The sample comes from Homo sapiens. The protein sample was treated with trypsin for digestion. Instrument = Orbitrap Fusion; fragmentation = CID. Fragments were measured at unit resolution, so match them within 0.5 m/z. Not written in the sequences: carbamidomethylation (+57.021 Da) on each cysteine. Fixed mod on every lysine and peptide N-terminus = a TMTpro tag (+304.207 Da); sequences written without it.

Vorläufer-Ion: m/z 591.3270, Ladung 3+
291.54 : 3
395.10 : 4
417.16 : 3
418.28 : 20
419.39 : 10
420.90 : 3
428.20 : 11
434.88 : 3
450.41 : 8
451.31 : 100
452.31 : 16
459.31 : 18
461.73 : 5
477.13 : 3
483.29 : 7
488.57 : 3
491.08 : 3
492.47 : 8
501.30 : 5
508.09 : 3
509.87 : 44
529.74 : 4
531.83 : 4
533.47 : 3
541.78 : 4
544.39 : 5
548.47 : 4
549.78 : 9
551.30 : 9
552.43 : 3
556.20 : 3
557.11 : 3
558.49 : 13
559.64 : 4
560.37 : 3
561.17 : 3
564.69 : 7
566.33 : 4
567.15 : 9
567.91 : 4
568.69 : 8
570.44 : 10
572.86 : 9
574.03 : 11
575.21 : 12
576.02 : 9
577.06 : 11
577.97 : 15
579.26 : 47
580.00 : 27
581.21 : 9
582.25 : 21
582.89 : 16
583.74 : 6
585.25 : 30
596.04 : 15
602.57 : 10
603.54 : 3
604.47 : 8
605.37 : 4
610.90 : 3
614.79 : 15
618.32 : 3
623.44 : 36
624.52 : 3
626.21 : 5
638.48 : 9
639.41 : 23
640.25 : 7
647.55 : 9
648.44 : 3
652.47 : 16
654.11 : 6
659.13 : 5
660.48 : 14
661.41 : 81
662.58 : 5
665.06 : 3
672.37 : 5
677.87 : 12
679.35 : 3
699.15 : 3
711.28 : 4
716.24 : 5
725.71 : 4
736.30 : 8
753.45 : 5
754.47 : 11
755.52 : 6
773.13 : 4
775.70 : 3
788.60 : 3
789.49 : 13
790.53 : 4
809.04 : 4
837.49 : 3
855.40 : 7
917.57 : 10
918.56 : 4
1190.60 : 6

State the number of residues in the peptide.
A total of 10 residues.

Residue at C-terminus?
Lysine (K)

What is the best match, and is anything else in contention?
IWGQQTDGMK, 0.99

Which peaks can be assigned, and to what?
- b1, 418.28
- y5(2+), 428.20
- b5-18(2+), 450.41
- y1, 451.31
- y1 M+1, 452.31
- b5(2+), 459.31
- b6(2+), 509.87
- b7-18(2+), 558.49
- y2, 582.25
- b8(2+), 596.04
- b2, 604.47
- b2 M+1, 605.37
- y3, 639.41
- y3 M+1, 640.25
- b9-18(2+), 652.47
- b3 or b9(2+), 661.41
- y9(2+), 677.87
- y4, 754.47
- y4 M+1, 755.52
- b4, 789.49
- b4 M+1, 790.53
- y5, 855.40
- b5, 917.57
- b5 M+1, 918.56
- b8, 1190.60

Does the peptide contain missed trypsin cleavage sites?
None were missed.

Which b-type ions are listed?
b1, b2, b4, b5, b6 and b8.